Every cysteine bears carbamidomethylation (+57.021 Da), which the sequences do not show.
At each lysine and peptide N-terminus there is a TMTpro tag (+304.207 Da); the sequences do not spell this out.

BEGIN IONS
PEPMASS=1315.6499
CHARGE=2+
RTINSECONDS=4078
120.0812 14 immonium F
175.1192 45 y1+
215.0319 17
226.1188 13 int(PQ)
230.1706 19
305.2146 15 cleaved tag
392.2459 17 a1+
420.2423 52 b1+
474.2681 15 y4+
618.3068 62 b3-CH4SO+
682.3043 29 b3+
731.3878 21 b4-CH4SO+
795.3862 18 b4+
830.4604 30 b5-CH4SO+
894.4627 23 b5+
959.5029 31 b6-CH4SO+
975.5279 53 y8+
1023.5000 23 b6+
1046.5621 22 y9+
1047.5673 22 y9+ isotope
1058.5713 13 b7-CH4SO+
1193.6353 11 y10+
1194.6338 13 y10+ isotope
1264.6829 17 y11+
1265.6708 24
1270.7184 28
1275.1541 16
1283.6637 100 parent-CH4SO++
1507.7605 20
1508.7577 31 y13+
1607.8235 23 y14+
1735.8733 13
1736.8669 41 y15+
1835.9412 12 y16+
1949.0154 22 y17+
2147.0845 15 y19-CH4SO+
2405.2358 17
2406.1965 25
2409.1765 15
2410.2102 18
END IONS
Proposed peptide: DM[Oxidation]DLVEVN[Deamidated]EAFAPQYLAVER (70%)

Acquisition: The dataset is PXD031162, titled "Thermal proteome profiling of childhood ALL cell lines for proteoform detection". organism=Homo sapiens. Sample conditions: material: cells; health: childhood B cell precursor acute lymphoblastic leukemia; extract: soluble protein after heat treatment; fraction: 55. Protein cleavage by trypsin. These are HCD spectra acquired on Q Exactive HF.